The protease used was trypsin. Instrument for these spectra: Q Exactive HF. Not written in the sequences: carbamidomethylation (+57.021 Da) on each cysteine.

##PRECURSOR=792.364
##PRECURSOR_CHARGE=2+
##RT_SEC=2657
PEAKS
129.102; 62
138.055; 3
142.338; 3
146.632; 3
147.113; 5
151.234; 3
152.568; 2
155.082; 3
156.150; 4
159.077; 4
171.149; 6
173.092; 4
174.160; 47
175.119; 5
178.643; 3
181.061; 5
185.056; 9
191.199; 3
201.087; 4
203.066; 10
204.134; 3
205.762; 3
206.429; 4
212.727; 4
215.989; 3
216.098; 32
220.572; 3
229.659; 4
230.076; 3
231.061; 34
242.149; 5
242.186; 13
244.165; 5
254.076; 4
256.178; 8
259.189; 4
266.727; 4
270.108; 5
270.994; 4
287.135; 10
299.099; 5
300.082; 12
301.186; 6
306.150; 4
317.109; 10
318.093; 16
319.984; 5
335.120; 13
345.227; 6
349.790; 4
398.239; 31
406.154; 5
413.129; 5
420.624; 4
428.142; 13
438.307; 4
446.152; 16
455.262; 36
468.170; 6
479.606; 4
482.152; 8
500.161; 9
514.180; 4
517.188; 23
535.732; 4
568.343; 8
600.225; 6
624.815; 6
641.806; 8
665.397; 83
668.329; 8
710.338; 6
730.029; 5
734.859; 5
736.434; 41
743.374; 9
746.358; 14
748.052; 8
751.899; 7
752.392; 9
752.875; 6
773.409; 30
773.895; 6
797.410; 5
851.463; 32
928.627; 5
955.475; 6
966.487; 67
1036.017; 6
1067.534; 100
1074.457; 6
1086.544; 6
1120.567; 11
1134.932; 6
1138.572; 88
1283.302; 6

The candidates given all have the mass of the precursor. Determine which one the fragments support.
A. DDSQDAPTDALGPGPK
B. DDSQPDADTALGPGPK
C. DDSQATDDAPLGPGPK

Best fit: C
Matched b and y fragment ions: 11 for A, 11 for B and 16 for C.

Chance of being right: 0.99
Peak assignments: 129.102 [y1-H2O], 147.113 [y1], 155.082 [GP internal], 173.092 [AT internal], 203.066 [a2], 216.098 [SQ internal], 231.061 [b2], 244.165 [y2], 287.135 [SQA internal], 300.082 [b3-H2O], 301.186 [y3], 318.093 [b3], 398.239 [y4], 428.142 [b4-H2O], 446.152 [b4], 455.262 [y5], 500.161 [b5-NH3], 517.188 [b5], 568.343 [y6], 600.225 [b6-H2O], 624.815 [y13-H2O++], 665.397 [y7], 668.329 [y14-H2O++], 736.434 [y8], 851.463 [y9], 966.487 [y10], 1067.534 [y11], 1120.567 [y12-H2O], 1138.572 [y12]